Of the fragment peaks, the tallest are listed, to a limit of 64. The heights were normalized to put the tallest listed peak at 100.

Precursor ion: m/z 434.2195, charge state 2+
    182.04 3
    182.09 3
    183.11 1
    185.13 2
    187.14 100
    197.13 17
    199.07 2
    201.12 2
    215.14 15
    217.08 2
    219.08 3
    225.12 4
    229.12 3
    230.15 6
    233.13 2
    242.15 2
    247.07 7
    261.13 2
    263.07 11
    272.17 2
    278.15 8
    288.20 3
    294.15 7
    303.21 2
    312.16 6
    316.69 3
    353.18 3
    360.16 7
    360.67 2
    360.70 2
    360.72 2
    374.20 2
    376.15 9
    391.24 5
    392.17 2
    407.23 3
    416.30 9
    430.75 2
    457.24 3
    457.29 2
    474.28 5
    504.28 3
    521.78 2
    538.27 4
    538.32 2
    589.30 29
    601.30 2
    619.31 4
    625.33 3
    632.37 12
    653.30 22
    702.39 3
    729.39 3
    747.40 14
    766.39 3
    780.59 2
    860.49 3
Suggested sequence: TIDM(+15.99)LMK (confidence 0.80); or TIDMLM(+15.99)K (confidence 0.20)
The site of the modification is ambiguous.
Neutral mass: 866.424 Da
Marked peaks under the best match: y2 (278.15), y3 (391.24), y4 (538.27), y5 (653.30), y6 (766.39), b2 (215.14), y2-NH3 (261.13), y4-CH4SO (474.28), y5-CH4SO (589.30), y6-CH4SO (702.39), b2-H2O (197.13), b3-H2O (312.16), a2 (187.14), ID-CO internal (201.12), ID internal (229.12), DM(+15.99) internal (263.07), IDM(+15.99) internal (376.15), M(+15.99)LM internal (392.17)
Likely also present: ELQALDSEIRK, charge 3, m/z 434.57; its peaks: y2 (303.21), y3 (416.30), y5 (632.37), y6 (747.40), y7 (860.49)

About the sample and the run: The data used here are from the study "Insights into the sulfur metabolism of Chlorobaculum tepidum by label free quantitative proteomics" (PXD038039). Organism: Chlorobaculum tepidum TLS. The sample: material: whole cell lysate; time: 40 hours post incubation. Digestion of the proteins employed trypsin. The fragments were produced by HCD.